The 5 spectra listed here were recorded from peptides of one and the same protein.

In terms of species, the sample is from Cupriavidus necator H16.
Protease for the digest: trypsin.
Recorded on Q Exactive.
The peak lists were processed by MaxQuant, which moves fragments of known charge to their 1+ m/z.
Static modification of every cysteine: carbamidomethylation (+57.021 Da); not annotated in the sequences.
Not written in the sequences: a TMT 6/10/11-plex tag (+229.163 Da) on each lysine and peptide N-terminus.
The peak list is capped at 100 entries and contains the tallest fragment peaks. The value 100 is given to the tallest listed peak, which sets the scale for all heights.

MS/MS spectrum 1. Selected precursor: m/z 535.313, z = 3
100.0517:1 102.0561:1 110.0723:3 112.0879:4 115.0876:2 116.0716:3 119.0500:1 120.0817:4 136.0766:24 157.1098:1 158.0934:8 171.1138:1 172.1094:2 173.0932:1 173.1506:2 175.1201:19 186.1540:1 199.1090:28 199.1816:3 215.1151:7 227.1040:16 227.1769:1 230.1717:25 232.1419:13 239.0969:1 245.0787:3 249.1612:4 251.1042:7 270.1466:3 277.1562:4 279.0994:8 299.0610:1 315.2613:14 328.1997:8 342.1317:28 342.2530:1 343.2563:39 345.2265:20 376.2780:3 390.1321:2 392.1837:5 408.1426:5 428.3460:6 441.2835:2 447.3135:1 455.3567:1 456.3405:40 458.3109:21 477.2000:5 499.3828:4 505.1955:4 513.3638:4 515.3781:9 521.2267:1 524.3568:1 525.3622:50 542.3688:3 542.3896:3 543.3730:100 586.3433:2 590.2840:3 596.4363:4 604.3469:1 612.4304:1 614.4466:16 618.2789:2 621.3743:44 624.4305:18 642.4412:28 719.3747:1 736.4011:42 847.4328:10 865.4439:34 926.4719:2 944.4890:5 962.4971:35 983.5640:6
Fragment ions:
ion	m/z
y1	175.1201
y2	232.1419
y3	345.2265
y4	458.3109
y5	621.3743
y6	736.4011
y7	865.4439
y8	962.4971
b1	343.2563
b2	456.3405
b3	543.3730
b4	642.4412
b7	983.5640
y1-H2O	157.1098
y1-NH3	158.0934
y2-NH3	215.1151
y3-NH3	328.1997
y4-NH3	441.2835
y5-NH3	604.3469
y6-NH3	719.3747
y7-H2O	847.4328
y8-H2O	944.4890
b3-H2O	525.3622
b4-H2O	624.4305
a1	315.2613
a2	428.3460
a3	515.3781
a4	614.4466
int LG	171.1138
int PE-CO	199.1090
int LL-CO	199.1816
int PE	227.1040
int LL	227.1769
int ED	245.0787
int YL-CO	249.1612
int DY-CO	251.1042
int YL	277.1562
int DY	279.0994
int PED	342.1317
int EDY-H2O	390.1321
int DYL	392.1837
int EDY	408.1426
int PEDY	505.1955
int EDYL	521.2267
int PEDYL	618.2789
imm E	102.0561
imm R-NH3	112.0879
imm Y	136.0766
cleaved tag	230.1717
Possible identities:
- LISVPEDYLLGR	0.99

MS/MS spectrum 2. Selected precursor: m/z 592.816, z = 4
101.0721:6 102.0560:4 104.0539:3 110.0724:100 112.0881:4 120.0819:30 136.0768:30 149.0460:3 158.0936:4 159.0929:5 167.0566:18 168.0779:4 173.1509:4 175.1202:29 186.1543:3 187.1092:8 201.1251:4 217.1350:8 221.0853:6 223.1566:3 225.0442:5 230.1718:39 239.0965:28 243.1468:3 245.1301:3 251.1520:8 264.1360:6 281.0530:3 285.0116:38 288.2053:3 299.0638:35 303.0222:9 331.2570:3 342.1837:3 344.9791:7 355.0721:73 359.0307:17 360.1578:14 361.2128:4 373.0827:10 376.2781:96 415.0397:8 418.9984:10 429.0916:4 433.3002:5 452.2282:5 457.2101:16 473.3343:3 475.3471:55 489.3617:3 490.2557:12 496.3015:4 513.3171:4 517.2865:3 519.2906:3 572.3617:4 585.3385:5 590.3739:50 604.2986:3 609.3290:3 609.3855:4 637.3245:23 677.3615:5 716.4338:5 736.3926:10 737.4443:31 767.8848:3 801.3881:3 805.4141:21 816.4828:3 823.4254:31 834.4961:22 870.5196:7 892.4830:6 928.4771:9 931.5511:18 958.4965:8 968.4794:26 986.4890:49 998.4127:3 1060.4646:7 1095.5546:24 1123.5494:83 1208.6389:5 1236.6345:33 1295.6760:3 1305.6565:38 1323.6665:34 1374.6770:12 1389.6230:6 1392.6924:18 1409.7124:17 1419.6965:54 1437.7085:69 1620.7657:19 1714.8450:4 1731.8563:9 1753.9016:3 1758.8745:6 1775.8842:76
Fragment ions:
ion	m/z
y1	376.2781
y2	475.3471
y3	590.3739
y4	737.4443
y5	834.4961
y6	931.5511
b1	361.2128
b2	490.2557
b3	637.3245
b4	736.3926
b5	823.4254
b6	986.4890
b7	1123.5494
b8	1236.6345
b9	1323.6665
b10	1437.7085
b11²⁺	767.8848
y3-H2O	572.3617
y5-H2O	816.4828
b5-H2O	805.4141
b6-H2O	968.4794
b9-H2O	1305.6565
b10-H2O	1419.6965
a3	609.3290
a6	958.4965
a7	1095.5546
a8	1208.6389
a9	1295.6760
a10	1409.7124
int VS	187.1092
int LS	201.1251
int PF-CO	217.1350
int HL-CO	223.1566
int PF	245.1301
int HL	251.1520
int PPF	342.1837
int PFD	360.1578
int HLSN	452.2282
int PPFD	457.2101
imm E	102.0560
imm M	104.0539
imm H	110.0724
imm F	120.0819
imm Y	136.0768
cleaved tag	230.1718
Possible identities:
- MEFVSYHLSNPPFDVK	0.99

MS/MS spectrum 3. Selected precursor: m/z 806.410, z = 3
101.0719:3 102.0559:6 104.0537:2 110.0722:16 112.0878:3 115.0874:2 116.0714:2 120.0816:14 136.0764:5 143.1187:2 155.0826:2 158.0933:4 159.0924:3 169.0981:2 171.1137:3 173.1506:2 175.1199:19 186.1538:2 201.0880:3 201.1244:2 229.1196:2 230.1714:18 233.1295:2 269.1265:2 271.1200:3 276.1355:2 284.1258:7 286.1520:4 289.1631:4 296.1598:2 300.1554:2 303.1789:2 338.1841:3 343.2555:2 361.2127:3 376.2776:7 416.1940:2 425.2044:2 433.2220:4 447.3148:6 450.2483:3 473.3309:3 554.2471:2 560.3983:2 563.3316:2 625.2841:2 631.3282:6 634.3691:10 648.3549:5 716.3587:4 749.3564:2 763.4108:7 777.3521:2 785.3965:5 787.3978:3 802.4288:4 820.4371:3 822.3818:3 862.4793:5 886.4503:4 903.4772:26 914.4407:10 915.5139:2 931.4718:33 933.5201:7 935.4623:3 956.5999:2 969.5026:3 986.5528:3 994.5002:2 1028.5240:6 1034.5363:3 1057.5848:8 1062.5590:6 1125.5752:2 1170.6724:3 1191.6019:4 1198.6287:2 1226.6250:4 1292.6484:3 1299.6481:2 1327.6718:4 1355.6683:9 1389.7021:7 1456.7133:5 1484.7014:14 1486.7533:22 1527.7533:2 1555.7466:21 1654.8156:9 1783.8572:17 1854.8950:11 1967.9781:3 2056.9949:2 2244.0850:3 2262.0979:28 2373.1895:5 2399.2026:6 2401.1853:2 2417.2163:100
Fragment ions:
ion	m/z
y1	175.1199
y2	303.1789
y3	450.2483
y4	563.3316
y5	634.3691
y6	763.4108
y7	862.4793
y8	933.5201
y9	1062.5590
y10	1191.6019
y11	1292.6484
y12	1389.7021
y13	1486.7533
b1	361.2127
b3	648.3549
b5	802.4288
b6	931.4718
b7	1028.5240
b8	1125.5752
b9	1226.6250
b10	1355.6683
b11	1484.7014
b12	1555.7466
b13	1654.8156
b14	1783.8572
b15	1854.8950
b16	1967.9781
y1-NH3	158.0933
y2-NH3	286.1520
y3-NH3	433.2220
y8-H2O	915.5139
b3-NH3	631.3282
b5-NH3	785.3965
b6-NH3	914.4407
a6	903.4772
a9	1198.6287
a10	1327.6718
a11	1456.7133
a12	1527.7533
precursor	2417.2163
int AV-CO	143.1187
int PG	155.0826
int AV	171.1137
int EA	201.0880
int VE-CO	201.1244
int VE	229.1196
int FQ	276.1355
int PGE	284.1258
int PPT	296.1598
int EAV	300.1554
int EPPT	425.2044
int PPTEE	554.2471
int PPTEEA	625.2841
imm Q	101.0719
imm E	102.0559
imm M	104.0537
imm R-NH3	112.0878
imm F	120.0816
cleaved tag	230.1714
Possible identities:
- MMRPGEPPTEEAVEALFQR	0.99

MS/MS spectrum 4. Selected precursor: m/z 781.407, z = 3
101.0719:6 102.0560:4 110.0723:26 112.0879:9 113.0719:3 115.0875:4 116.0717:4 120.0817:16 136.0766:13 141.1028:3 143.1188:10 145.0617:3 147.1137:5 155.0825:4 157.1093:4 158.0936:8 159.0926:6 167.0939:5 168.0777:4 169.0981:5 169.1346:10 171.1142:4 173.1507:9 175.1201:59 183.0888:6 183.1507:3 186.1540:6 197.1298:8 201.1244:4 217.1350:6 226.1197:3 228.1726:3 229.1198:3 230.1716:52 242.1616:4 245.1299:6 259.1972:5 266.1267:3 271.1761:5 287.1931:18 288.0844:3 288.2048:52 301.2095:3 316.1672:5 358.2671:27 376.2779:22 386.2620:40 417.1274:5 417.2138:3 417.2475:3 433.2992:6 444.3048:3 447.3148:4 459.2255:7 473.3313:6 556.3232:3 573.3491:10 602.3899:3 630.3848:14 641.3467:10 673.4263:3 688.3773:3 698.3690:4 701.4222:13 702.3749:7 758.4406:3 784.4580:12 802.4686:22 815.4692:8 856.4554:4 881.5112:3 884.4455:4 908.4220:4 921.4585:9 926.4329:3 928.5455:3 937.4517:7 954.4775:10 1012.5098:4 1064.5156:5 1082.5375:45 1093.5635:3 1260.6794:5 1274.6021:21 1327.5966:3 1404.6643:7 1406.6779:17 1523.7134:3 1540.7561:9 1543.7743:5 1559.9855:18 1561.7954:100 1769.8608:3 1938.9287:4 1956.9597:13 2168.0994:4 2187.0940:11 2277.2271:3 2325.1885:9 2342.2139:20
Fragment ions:
ion	m/z
y1	175.1201
y3	444.3048
y4	573.3491
y5	688.3773
y7	954.4775
y9	1082.5375
y13	1540.7561
y17	1956.9597
b1	287.1931
b2	386.2620
b4	630.3848
b5	701.4222
b6	802.4686
b10	1260.6794
b15	1769.8608
b18	2168.0994
y1-H2O	157.1093
y1-NH3	158.0936
y4-NH3	556.3232
y7-NH3	937.4517
y9-H2O	1064.5156
y11-NH3	1327.5966
y13-NH3	1523.7134
y16-H2O²⁺	921.4585
b6-H2O	784.4580
b7-H2O	881.5112
a1	259.1972
a2	358.2671
a4	602.3899
a5	673.4263
precursor	2342.2139
int GAH	266.1267
int PFA	316.1672
int PFAT	417.2138
int PVFD	459.2255
imm E	102.0560
imm H	110.0723
imm R-NH3	112.0879
imm F	120.0817
cleaved tag	230.1716
Possible identities:
- GVPFATPVFDGAHEDEIRR	0.99

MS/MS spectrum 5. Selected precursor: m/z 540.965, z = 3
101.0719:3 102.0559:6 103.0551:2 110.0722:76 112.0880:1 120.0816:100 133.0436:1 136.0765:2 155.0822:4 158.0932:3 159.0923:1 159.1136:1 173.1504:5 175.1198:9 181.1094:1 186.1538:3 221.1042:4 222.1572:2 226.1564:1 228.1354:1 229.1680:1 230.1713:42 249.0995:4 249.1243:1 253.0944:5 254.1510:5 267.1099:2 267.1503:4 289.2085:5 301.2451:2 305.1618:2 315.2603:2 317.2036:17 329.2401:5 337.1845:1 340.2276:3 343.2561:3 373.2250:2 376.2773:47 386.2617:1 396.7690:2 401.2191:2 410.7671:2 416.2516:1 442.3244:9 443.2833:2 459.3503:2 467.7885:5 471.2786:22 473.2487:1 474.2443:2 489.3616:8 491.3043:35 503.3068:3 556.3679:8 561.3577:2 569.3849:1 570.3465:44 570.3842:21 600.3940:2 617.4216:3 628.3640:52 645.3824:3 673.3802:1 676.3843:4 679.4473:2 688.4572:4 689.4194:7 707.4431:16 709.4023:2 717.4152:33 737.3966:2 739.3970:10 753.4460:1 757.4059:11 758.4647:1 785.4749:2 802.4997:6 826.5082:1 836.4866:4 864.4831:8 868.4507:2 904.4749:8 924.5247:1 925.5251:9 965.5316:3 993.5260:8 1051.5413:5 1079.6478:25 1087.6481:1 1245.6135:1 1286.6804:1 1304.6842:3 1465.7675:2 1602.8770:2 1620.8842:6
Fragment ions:
ion	m/z
y1	376.2773
y2	491.3043
y3	628.3640
y4	757.4059
y5	904.4749
y6	1051.5413
y9	1304.6842
b1	317.2036
b3	471.2786
b4	570.3465
b5	717.4152
b6	864.4831
b7	993.5260
b9	1245.6135
y4-H2O	739.3970
y9-H2O	1286.6804
a1	289.2085
a2	386.2617
a3	443.2833
a5	689.4194
a6	836.4866
a7	965.5316
precursor	1620.8842
int PG	155.0822
int EH-H2O	249.0995
int HD	253.0944
int PGV	254.1510
int EH	267.1099
int PGVF	401.2191
imm E	102.0559
imm H	110.0722
imm F	120.0816
cleaved tag	230.1713
Possible identities:
- SPGVFFEHDK	0.99

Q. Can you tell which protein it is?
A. DNA-directed RNA polymerase subunit beta (rpoB, Q0K606).

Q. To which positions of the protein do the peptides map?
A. MEFVSYHLSNPPFDVK (72-87), SPGVFFEHDK (155-164), LISVPEDYLLGR (288-299), MMRPGEPPTEEAVEALFQR (373-391), GVPFATPVFDGAHEDEIRR (1195-1213).

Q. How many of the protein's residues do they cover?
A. Residues covered: 76; residues in the protein: 1368; coverage: 6%.